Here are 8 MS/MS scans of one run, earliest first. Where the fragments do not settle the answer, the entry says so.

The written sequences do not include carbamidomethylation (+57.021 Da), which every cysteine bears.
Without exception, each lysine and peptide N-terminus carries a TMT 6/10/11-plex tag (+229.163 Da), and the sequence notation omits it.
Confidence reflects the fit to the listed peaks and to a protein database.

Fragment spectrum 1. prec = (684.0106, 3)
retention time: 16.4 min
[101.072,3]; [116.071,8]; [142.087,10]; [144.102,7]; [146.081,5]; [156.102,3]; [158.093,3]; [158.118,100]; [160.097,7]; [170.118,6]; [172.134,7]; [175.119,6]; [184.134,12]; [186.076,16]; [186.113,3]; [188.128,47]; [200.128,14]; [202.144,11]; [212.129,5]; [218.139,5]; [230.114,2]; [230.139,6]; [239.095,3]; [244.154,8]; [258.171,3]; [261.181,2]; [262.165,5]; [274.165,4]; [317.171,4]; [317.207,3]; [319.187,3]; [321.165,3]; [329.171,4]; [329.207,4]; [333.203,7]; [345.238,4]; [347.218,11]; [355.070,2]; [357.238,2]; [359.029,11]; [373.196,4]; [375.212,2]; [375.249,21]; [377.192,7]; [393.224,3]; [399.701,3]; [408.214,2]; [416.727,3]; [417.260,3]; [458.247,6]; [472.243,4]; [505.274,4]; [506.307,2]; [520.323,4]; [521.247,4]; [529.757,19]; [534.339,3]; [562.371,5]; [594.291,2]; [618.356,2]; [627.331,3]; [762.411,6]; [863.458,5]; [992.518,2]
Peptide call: REEGNQDQTGSLTQTR as its M+1 isotope
P(correct): 0.85
Calculated monoisotopic mass: 2048.0086 Da
Matched intensity: 14%
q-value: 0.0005
Fragment ions: 529.757 is b7^2, 762.411 is y7, 175.119 is y1, 863.458 is y8, 373.196 is y7-17^2, 521.247 is b7-17^2, 472.243 is b6^2, 505.274 is y4, 101.072 is imm. Q, 627.331 is b3-17, 399.701 is b5-17^2, 158.093 is y1-17, 618.356 is y5, 408.214 is b5^2

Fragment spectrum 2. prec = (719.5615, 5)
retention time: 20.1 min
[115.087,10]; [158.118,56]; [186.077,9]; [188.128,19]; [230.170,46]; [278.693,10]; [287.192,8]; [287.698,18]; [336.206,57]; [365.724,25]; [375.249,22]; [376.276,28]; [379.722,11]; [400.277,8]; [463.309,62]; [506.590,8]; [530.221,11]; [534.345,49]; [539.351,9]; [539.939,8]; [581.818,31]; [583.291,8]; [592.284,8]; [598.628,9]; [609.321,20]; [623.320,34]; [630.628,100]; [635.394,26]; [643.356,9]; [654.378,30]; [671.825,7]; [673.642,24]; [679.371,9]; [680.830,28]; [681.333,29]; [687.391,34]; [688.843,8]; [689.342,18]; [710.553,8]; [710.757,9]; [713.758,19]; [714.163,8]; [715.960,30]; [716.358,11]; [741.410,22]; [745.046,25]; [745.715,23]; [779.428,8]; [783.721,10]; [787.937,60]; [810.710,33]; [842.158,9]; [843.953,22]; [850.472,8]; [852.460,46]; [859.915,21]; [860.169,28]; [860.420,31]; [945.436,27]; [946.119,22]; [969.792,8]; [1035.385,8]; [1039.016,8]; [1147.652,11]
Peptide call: GLRDSPSSSEDREEDEPSSRPVTSQTASK as its M+1 isotope
P(correct): 0.99
Calculated monoisotopic mass: 3591.7654 Da
Matched intensity: 60%
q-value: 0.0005
Fragment ions: 630.628 is b15^3, 463.309 is y2, 787.937 is y13^2, 336.206 is b4^2, 534.345 is y3, 230.170 is intact tag, 852.460 is y14^2, 623.320 is b10^2, 654.378 is b4-17, 715.960 is p-17^5, 681.333 is b11^2 iso1, 376.276 is y1, 680.830 is b11^2, 945.436 is b15^2, 635.394 is y4, 745.046 is y18^3, 673.642 is b16^3, 843.953 is y14-17^2, 741.410 is b5-17, 1147.652 is y9, 379.722 is b5^2, 530.221 is int EDRE, 278.693 is b3^2, 539.351 is b3-17, 400.277 is b2, 779.428 is y13-17^2, 287.192 is b1, 592.284 is b14^3, 1039.016 is y17^2, 671.825 is b11-18^2

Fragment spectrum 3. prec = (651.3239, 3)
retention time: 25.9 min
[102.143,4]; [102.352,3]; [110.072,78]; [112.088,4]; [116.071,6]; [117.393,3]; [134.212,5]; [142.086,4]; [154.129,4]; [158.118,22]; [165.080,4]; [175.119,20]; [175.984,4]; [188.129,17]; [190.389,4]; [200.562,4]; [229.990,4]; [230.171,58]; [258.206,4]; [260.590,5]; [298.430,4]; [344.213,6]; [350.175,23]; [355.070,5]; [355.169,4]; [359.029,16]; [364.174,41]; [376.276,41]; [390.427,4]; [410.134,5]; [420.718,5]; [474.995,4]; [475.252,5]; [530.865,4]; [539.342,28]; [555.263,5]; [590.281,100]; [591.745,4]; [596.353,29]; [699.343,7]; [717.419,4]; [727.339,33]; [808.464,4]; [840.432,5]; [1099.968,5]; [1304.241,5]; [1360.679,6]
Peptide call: NMN[Deamidated]HIQSDNEYK
P(correct): 0.99
Calculated monoisotopic mass: 1950.9511 Da
Matched intensity: 62%
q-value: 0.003
Fragment ions: 590.281 is b3, 110.072 is imm. H, 230.171 is intact tag, 376.276 is y1, 364.174 is b4^2, 727.339 is b4, 539.342 is y2, 699.343 is a4, 344.213 is b1, 420.718 is b5^2, 475.252 is b2, 840.432 is b5, 355.169 is b4-18^2

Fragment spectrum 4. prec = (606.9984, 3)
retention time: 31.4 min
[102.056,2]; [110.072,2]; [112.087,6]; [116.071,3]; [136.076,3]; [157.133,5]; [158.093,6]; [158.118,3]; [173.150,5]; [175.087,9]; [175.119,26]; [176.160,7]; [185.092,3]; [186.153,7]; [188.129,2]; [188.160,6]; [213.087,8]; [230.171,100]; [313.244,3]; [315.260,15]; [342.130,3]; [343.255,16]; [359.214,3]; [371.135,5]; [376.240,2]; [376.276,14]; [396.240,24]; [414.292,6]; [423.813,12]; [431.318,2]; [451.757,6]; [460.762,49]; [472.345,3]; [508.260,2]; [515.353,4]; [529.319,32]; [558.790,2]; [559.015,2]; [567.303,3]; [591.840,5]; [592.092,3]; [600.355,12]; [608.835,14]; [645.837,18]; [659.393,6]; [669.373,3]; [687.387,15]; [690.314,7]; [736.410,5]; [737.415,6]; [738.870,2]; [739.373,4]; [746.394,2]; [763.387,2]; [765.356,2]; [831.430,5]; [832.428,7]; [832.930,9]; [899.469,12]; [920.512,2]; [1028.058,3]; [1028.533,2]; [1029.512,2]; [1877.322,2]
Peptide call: IADASPDEGW[Oxidation]KR
P(correct): 0.75
Fragment ions: 230.171 is intact tag, 460.762 is y5^2, 529.319 is b3, 175.119 is y1, 396.240 is y4^2, 645.837 is y9^2, 343.255 is b1, 315.260 is a1, 687.387 is b5, 899.469 is b7, 600.355 is b4, 213.087 is int PD, 414.292 is b2, 451.757 is y5-18^2, 112.087 is imm. R-17, 659.393 is a5, 158.093 is y1-17, 515.353 is y2-17, 739.373 is y11^2 iso1, 342.130 is int PDE, 669.373 is b5-18, 359.214 is y3-17^2, 185.092 is int SP, 738.870 is y11^2, 920.512 is y5, 102.056 is imm. E

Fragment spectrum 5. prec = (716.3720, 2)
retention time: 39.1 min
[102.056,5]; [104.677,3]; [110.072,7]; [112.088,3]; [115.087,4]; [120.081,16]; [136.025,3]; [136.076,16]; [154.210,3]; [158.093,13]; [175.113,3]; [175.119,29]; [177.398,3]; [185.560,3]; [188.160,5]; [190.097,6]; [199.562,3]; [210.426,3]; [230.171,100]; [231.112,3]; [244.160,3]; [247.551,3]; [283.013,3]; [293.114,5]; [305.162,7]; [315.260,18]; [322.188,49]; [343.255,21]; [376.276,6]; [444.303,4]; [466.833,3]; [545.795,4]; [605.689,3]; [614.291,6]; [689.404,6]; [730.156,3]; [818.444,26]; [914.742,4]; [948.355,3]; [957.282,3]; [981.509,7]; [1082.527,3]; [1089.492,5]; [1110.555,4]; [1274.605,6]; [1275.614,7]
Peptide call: LTTGSEYQ[Deamidated]FR
P(correct): 0.99
Calculated monoisotopic mass: 1430.7244 Da
Matched intensity: 76%
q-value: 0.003
Fragment ions: 230.171 is intact tag, 322.188 is y2, 175.119 is y1, 818.444 is b6, 343.255 is b1, 315.260 is a1, 120.081 is imm. F, 136.076 is imm. Y, 158.093 is y1-17, 305.162 is y2-17, 981.509 is b7, 689.404 is b5, 614.291 is y4, 293.114 is int EY, 1089.492 is y9, 102.056 is imm. E, 1110.555 is b8, 444.303 is b2, 112.088 is imm. R-17

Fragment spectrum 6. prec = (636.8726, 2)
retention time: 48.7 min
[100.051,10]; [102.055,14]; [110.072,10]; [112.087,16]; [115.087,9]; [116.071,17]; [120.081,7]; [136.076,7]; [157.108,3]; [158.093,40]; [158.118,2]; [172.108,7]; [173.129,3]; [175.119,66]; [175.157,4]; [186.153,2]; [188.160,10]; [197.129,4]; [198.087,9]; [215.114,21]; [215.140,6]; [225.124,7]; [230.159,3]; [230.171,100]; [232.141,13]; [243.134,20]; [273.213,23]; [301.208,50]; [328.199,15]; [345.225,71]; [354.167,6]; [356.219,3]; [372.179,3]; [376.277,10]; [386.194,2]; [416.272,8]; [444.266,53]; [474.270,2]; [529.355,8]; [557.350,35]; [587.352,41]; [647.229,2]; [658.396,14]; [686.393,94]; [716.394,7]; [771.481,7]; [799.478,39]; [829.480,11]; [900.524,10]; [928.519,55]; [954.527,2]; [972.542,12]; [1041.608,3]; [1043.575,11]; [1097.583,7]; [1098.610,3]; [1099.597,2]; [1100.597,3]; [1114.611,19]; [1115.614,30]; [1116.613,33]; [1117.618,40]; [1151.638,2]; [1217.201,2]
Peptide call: AE[Methyl]LELELGR
P(correct): 0.90
Calculated monoisotopic mass: 1271.7288 Da
Matched intensity: 77%
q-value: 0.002
Fragment ions: 230.171 is intact tag, 686.393 is b4, 345.225 is y3, 175.119 is y1, 928.519 is b6, 444.266 is b2, 301.208 is b1, 587.352 is y5, 158.093 is y1-17, 799.478 is b5, 557.350 is b3, 273.213 is a1, 215.114 is y2-17, 243.134 is int LE, 112.087 is imm. R-17, 328.199 is y3-17, 102.055 is imm. E, 658.396 is a4, 232.141 is y2, 972.542 is y8, 829.480 is y7, 900.524 is a6, 529.355 is a3, 416.272 is a2, 716.394 is y6, 225.124 is int LE-18, 771.481 is a5, 215.140 is int LE-28, 354.167 is int ELE-18, 1041.608 is b7, 372.179 is int ELE, 356.219 is int LEL, 157.108 is y1-18, 474.270 is y4, 954.527 is y8-18, 386.194 is int E[Methyl]LE

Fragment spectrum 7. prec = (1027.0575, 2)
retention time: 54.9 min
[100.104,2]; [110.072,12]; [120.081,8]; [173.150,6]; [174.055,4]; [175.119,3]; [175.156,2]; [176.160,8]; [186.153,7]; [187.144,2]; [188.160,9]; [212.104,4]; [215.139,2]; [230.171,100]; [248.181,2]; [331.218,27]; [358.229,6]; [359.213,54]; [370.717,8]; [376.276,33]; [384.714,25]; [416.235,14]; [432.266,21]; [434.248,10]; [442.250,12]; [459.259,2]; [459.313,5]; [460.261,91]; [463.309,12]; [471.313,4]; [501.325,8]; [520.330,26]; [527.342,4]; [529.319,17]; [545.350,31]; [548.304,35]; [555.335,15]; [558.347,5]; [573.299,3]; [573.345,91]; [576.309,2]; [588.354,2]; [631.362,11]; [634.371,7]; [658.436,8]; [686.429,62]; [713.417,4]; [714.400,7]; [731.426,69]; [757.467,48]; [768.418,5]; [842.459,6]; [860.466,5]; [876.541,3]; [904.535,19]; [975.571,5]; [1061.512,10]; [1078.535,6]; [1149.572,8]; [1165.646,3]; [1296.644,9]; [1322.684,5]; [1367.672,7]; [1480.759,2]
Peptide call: ETIIAFAW[Dioxidation]EPNGSK
P(correct): 0.90
Calculated monoisotopic mass: 2052.0934 Da
Matched intensity: 79%
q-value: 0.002
Fragment ions: 230.171 is intact tag, 460.261 is b2, 573.345 is b3, 731.426 is y5, 686.429 is b4, 359.213 is b1, 757.467 is b5, 376.276 is y1, 545.350 is a3, 331.218 is a1, 520.330 is y3, 432.266 is a2, 904.535 is b6, 555.335 is b3-18, 463.309 is y2, 442.250 is b2-18, 1061.512 is y7-17, 1296.644 is y9, 120.081 is imm. F, 1149.572 is y8, 658.436 is a4, 634.371 is y4, 1367.672 is y10, 714.400 is y5-17, 1078.535 is y7, 842.459 is y6-18, 975.571 is b7, 1322.684 is b9, 860.466 is y6, 713.417 is y5-18, 212.104 is int PN, 876.541 is a6, 1480.759 is y11, 187.144 is int TI-28, 215.139 is int TI

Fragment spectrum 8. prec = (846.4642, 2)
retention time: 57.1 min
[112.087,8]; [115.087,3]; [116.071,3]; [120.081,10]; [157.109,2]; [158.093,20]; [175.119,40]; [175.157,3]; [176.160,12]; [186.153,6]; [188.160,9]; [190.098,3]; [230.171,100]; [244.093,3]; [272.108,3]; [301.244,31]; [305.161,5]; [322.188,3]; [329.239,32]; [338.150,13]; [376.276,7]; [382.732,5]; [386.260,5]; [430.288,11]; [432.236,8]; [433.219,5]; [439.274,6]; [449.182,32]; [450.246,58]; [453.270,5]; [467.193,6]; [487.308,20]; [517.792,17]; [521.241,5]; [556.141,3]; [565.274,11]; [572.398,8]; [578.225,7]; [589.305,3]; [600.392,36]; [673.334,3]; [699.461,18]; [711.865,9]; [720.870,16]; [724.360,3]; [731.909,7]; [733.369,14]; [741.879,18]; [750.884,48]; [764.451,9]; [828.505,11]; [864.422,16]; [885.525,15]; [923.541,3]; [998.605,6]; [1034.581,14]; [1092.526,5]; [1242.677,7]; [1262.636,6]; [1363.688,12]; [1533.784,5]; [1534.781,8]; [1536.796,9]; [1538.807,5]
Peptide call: VTGLVEGLEDQFR
P(correct): 0.75
Fragment ions: 230.171 is intact tag, 450.246 is y3, 175.119 is y1, 600.392 is b4, 329.239 is b1, 301.244 is a1, 158.093 is y1-17, 487.308 is b3, 699.461 is b5, 864.422 is y7, 885.525 is b7, 1363.688 is y12, 565.274 is y4, 828.505 is b6, 430.288 is b2, 120.081 is imm. F, 112.087 is imm. R-17, 432.236 is y3-18, 572.398 is a4, 1242.677 is b10, 1262.636 is y11, 998.605 is b8, 305.161 is y2-17, 1092.526 is y9, 433.219 is y3-17, 244.093 is int DQ, 322.188 is y2, 157.109 is y1-18

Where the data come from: The origin of the sample is Mus musculus. Sample conditions: strain: C57BL/6 background; material: tibialis anterior muscle; health: mixed: healthy and Duchenne muscular dystrophy models; time: 80 weeks of age; multiplexed genotypes: wild type, mdx, mdx52 (3 mice each); fraction: IEF fraction 51. Enzymatic digestion was performed using trypsin. Spectra were recorded on Q Exactive using HCD fragmentation.